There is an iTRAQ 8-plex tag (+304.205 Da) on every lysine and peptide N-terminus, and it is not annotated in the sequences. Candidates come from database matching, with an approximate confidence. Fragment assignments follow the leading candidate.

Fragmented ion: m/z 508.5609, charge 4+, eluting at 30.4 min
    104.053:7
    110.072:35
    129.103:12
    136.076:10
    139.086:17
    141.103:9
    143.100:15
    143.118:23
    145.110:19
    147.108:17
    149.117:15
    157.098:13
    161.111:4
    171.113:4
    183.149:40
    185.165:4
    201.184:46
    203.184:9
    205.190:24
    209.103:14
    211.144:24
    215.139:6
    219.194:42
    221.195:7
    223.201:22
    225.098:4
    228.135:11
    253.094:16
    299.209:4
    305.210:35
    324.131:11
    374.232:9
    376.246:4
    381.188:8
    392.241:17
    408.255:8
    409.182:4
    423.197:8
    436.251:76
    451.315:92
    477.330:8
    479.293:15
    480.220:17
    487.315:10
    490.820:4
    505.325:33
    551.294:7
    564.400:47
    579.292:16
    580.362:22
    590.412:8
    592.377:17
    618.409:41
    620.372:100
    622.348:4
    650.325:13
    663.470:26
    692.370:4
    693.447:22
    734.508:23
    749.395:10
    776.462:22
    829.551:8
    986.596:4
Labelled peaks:
451.315  y1 +K
564.400  y2 +L
663.470  y3 +V
734.508  y4 +A
986.596  y6 +DH
436.251  b1 +M
620.372  b3 +AL
776.462  b5 +VG
408.255  a1
479.293  a2
592.377  a3
228.135  internal GLG
324.131  internal DHA
409.182  internal GVDH
423.197  internal VDHA
104.053  imm. M
110.072  imm. H
305.210  intact tag
Potential peptides:
1. MALVGLGVDHAVLK, 0.99
Molecular formula: C78[13C]14H159N23[15N]2O23S; Share of listed intensity explained: 44%; Bonds covered: 8 of 13; Source protein: Ubiquinol-cytochrome c reductase core protein 2b (A0A3Q1GZ43)

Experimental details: Organism: Acanthochromis polyacanthus. The sample: material: whole brain; time: juvenile, 5 weeks old; extract: protein, tryptic peptides, SCX fractionated; mixed channels: control and elevated CO2 (short-term, long-term, inter-generational) for sensitive and tolerant parental phenotypes. Digested with trypsin. Instrument used: Q Exactive HF.